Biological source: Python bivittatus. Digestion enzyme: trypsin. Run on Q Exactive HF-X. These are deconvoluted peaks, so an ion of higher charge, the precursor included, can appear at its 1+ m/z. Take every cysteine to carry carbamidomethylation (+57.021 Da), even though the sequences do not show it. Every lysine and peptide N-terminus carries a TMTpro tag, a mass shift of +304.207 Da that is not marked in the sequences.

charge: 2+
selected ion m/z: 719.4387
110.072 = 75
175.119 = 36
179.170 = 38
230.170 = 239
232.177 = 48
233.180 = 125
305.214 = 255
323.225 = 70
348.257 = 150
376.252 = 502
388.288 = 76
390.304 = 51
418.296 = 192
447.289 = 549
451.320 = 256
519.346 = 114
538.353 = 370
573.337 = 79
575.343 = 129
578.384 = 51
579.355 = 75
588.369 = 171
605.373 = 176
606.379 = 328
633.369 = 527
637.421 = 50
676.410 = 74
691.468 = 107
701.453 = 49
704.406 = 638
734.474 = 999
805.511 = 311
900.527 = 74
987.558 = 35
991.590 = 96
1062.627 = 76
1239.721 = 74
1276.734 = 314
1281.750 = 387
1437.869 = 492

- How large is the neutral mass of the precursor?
  Take the m/z, subtract 1.00728, multiply what remains by 2, and you get 1436.863 Da.

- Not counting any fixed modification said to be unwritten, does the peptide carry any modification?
  No, none to report.

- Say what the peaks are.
  451.320: y1 +K
538.353: y2 +S
637.421: y3 +V
734.474: y4 +P
805.511: y5 +A
991.590: y6 +W
1062.627: y7 +A
376.252: b1 +A
447.289: b2 +A
633.369: b3 +W
704.406: b4 +A
900.527: b6 +PV
987.558: b7 +S
348.257: a1
605.373: a3
676.410: a4
1437.869: parent
305.214: intact tag

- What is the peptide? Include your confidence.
  AAWAPVSK [almost certain]